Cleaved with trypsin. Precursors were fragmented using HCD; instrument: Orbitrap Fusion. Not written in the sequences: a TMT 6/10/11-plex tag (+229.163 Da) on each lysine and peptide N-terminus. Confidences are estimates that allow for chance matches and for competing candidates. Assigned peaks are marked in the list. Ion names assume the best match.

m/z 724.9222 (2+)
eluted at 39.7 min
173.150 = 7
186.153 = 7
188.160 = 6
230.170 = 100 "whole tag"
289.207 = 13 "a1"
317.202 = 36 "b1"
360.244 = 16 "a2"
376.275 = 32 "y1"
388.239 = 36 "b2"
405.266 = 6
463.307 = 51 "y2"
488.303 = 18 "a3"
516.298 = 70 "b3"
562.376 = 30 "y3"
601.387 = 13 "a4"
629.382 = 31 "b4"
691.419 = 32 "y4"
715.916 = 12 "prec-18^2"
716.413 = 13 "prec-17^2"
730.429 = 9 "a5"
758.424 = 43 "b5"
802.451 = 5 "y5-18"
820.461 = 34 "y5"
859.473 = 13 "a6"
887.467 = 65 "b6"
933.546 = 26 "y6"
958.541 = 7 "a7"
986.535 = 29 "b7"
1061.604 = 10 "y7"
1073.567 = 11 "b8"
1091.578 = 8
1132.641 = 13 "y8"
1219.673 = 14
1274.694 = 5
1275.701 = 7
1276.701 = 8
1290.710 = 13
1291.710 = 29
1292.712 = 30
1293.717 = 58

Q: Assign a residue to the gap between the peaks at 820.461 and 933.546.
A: With a residue mass of 113.084, leucine or isoleucine (L/I) matches the gap of 113.085.

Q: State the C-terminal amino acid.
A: Lysine [K].

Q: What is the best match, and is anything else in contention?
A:
  SAQLEEVSK, probability 99%

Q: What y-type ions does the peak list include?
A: y1, y2, y3, y4, y5, y6, y7 and y8.

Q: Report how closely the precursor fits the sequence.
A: Theory gives m/z 724.9217; the error is then +0.7 ppm.

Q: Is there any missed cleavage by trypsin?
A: No missed sites.